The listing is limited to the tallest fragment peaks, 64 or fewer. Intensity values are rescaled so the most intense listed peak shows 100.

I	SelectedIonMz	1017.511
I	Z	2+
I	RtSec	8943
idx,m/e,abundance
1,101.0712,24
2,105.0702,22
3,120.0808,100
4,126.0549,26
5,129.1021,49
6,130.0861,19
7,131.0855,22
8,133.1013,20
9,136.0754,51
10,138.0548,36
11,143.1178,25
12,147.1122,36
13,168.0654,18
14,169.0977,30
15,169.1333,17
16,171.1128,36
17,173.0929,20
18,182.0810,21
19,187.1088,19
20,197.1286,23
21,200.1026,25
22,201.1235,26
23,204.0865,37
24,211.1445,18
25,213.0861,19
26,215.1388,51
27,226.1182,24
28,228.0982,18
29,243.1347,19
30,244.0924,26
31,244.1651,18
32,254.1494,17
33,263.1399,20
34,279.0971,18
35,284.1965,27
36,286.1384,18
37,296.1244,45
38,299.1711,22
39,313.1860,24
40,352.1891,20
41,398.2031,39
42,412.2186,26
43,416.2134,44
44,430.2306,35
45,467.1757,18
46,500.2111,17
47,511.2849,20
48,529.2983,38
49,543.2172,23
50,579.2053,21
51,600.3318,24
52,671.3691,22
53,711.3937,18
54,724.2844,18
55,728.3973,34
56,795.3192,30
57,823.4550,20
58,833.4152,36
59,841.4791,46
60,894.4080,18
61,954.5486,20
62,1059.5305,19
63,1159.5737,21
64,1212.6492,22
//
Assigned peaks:
- 101.0712: imm(Q)
- 136.0754: imm(Y)
- 143.1178: a(2)
- 171.1128: b(2)
- 182.0810: y(1)
- 279.0971: y(2)-NH3
- 284.1965: int(LLG)
- 286.1384: int(GEV)
- 296.1244: y(2)
- 299.1711: int(VAQ)
- 313.1860: int(IAQ)
- 398.2031: b(5)-H2O
- 416.2134: b(5)
- 511.2849: b(6)-H2O
- 529.2983: b(6)
- 579.2053: y(5)-NH3
- 600.3318: b(7)
- 724.2844: y(6)
- 728.3973: b(8)
- 795.3192: y(7)
- 823.4550: b(9)-H2O
- 841.4791: b(9)
- 894.4080: y(8)
- 954.5486: b(10)
Plausible peptides:
1) AVSSAIAQLLGEVAQGNENY (prob. 99%)
Modifications: none | Chemical formula: C87H140N24O32 | Share of listed intensity explained: 39% | Bonds covered: 12 of 19 | Protein match: Talin-1 (TLN1, Q9Y490) | Protein positions: 1097-1116 | Species: Homo sapiens | Measured neutral mass: 2033.007 Da | Peptide ends: one end was not made by the enzyme | Order not shown by the fragments: A1-V2, S3-A5, G11-E12, Q15-E18

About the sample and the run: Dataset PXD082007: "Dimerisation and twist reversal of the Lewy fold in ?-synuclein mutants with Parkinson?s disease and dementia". Derived from Homo sapiens. Digestion: trypsin. Frag. method: HCD.